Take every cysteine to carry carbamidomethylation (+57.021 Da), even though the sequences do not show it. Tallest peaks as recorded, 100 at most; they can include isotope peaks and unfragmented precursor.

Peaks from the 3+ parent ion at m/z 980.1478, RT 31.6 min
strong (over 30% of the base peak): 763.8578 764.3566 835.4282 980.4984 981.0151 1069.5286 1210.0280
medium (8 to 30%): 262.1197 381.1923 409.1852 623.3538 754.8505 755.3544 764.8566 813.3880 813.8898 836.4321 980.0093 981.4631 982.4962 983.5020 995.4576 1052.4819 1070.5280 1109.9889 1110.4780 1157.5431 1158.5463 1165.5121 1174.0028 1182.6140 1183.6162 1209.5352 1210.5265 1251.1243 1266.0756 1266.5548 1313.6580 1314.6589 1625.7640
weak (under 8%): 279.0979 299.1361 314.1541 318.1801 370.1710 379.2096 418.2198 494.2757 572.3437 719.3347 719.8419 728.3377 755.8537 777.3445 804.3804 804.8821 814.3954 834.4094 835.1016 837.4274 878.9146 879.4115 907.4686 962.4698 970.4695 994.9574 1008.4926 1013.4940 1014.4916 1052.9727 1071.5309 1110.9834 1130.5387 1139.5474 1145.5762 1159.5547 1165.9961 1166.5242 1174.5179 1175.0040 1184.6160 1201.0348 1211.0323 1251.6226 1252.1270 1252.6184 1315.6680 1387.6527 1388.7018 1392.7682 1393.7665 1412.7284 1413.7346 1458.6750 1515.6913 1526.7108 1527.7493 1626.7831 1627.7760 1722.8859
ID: ELDEAGRIEGSPSNAVMLSFPDSVYVR
ID confidence: probable, 90%
Next best: none in contention
Formula: C127H200N34O44S
Calculated monoisotopic mass: 2937.4178 Da
Bond coverage: 10 of 26
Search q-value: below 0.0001
Observed mass: 2937.422 Da
Order taken from the database: E1-E9, G10-S11, P12-N14, P21-D22, S23-R27
Identified fragments:
- internal-PSN, 299.1361
- internal-PSNA, 370.1710
- y7++, 418.2198
- y5, 623.3538
- b14-H2O++, 719.3347
- b14-H2O++ isotope, 719.8419
- b14++, 728.3377
- b15-H2O++, 754.8505
- b15-H2O++ isotope, 755.3544
- b15-H2O++ 2nd isotope, 755.8537
- b15++, 763.8578
- b15++ isotope, 764.3566
- b15++ 2nd isotope, 764.8566
- b16-H2O++, 804.3804
- b16-NH3++, 804.8821
- b16++, 813.3880
- b16++ isotope, 813.8898
- b16++ 2nd isotope, 814.3954
- y15-NH3++, 834.4094
- y7, 835.4282
- y7 isotope, 836.4321
- b17++, 878.9146
- b17++ isotope, 879.4115
- b19-NH3++, 970.4695
- y8, 982.4962
- y8 isotope, 983.5020
- b9, 1013.4940
- b9 isotope, 1014.4916
- b10-H2O, 1052.4819
- y9, 1069.5286
- y9 isotope, 1070.5280
- y9 2nd isotope, 1071.5309
- b11-H2O, 1139.5474
- b11, 1157.5431
- b11 isotope, 1158.5463
- b11 2nd isotope, 1159.5547
- y10, 1182.6140
- y10 isotope, 1183.6162
- y10 2nd isotope, 1184.6160
- y11, 1313.6580
- y11 isotope, 1314.6589
- y11 2nd isotope, 1315.6680
- y12, 1412.7284
- y12 isotope, 1413.7346
- b15, 1526.7108
- b16, 1625.7640
Looks chimeric with: GFGFIAQDDGGADVFCHHTAIQTDGFR [z=3] - b3 262.1197, y3 379.2096, b4 409.1852, y8 907.4686, y10 1145.5762

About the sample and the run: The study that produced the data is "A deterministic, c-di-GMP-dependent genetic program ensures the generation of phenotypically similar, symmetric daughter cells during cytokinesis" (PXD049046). Sample origin: Myxococcus xanthus. The sample: material: cells; treatment: biotin 100 µM and cephalexin 35 µg/ml; time: 4 h; medium: 1% CTT liquid medium; extract: streptavidin enrichment of biotinylated proteins, on-bead tryptic digest. The digesting enzyme was trypsin. Acquisition details: instrument Orbitrap Exploris 480, fragmentation HCD.